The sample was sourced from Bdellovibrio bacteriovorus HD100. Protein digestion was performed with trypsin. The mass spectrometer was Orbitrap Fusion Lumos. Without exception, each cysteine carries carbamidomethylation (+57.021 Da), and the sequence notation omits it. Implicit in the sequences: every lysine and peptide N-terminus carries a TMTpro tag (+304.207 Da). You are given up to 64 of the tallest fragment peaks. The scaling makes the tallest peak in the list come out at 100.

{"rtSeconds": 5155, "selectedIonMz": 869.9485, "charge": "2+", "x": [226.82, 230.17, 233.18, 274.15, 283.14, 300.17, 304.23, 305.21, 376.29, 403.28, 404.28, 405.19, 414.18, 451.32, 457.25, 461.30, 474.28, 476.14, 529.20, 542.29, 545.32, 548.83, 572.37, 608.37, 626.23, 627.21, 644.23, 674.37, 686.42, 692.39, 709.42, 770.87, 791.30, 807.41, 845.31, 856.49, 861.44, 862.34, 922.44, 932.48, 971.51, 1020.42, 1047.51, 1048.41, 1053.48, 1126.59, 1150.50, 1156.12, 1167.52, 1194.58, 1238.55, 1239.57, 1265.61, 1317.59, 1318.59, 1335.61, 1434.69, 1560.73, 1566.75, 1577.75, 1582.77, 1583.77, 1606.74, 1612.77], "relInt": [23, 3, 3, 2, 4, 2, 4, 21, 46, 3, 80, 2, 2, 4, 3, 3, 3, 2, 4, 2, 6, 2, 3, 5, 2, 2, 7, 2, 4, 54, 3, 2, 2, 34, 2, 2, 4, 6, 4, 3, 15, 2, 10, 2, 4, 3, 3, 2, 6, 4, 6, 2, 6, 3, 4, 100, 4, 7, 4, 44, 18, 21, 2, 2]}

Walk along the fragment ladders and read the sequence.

With a charge of 2+, the precursor at m/z 869.9485 amounts to 1737.882 Da as a neutral molecule.

Reading from the C-terminal end, the y series starts at water plus a proton (19.018):
y? 474.28: +455.26 = a stretch of undetermined residues
y? 545.32: +71.04 = A
y? 692.39: +147.07 = F
y? 807.41: +115.02 = D
y? 922.44: +115.03 = D
y? 1053.48: +131.04 = M
y? 1167.52: +114.04 = N
y? 1238.55: +71.03 = A
y? 1335.61: +97.06 = P
Last y ion to MH+: 403.28 = V with the terminal +304.21

b series, N-terminal residue first, counted from a proton (1.007):
b1 404.28: +403.27 = V with the terminal +304.21
b3 572.37: +168.09 = possibly A + P
b4 686.42: +114.05 = N
b6 932.48: +246.06 = possibly D + M
b7 1047.51: +115.03 = D
b8 1194.58: +147.07 = F
b9 1265.61: +71.03 = A
What is left from the last b ion to MH+ less water: 455.27 = a stretch of undetermined residues

Reading, N- to C-terminus: VPANMDDFA[455.26] (unresolved stretches are given as masses).

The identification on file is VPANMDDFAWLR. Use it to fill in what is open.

455.26 = WLR (calculated 455.264)
The whole peptide comes to 1737.883 Da, against 1737.882 measured.

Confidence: confident
Assignments:
474.28	y3
545.32	y4
692.39	y5
807.41	y6
922.44	y7
1053.48	y8
1167.52	y9
1238.55	y10
1335.61	y11
404.28	b1
572.37	b3
686.42	b4
932.48	b6
1047.51	b7
1194.58	b8
1265.61	b9
457.25	y3-NH3
1150.50	y9-NH3
1318.59	y11-NH3
376.29	a1
861.44	prec-NH3²⁺
283.14	internal PAN
300.17	internal WL
405.19	internal FAW
414.18	internal PANM
476.14	internal NMDD
529.20	internal PANMD
644.23	internal PANMDD
305.21	intact tag